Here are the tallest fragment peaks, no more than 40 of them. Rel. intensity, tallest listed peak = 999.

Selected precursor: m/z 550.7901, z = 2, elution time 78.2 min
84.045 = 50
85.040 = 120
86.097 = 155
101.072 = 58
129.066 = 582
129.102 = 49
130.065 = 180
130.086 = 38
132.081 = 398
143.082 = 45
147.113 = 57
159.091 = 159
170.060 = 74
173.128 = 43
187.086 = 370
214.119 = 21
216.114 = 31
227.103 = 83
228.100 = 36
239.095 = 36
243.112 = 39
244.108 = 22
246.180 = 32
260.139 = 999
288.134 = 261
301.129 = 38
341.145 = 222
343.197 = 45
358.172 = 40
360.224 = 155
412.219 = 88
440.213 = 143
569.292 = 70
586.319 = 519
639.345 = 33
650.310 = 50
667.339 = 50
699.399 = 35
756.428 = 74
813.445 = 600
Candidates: {"TWGGLPENVK": 0.99}
Elemental formula: C50H77N13O15
Intensity explained: 63%
Bond coverage: 7 of 9
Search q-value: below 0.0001
Precursor neutral mass: 1099.566 Da
Labelled peaks:
260.139 → a2
813.445 → y8
586.319 → y5
288.134 → b2
341.145 → int(PEN)
159.091 → immonium W
86.097 → immonium L/I
360.224 → y3
440.213 → int(PENV)
227.103 → int(PE)
756.428 → y7
569.292 → y5-NH3
147.113 → y1
84.045 → immonium E-H2O
129.102 → y1-H2O
343.197 → y3-NH3
130.086 → y1-NH3
301.129 → int(WGG)
699.399 → y6
246.180 → y2
216.114 → int(WG-CO)
244.108 → int(WG)
214.119 → int(NV)

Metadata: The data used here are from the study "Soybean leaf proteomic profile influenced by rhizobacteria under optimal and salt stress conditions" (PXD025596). The sample material stems from Glycine max. Sample details: material: leaf; setting: growth chamber, vermiculite; time: 28 days after planting. Enzymatic digestion was performed using trypsin. The experiment used Q Exactive HF as its mass spectrometer.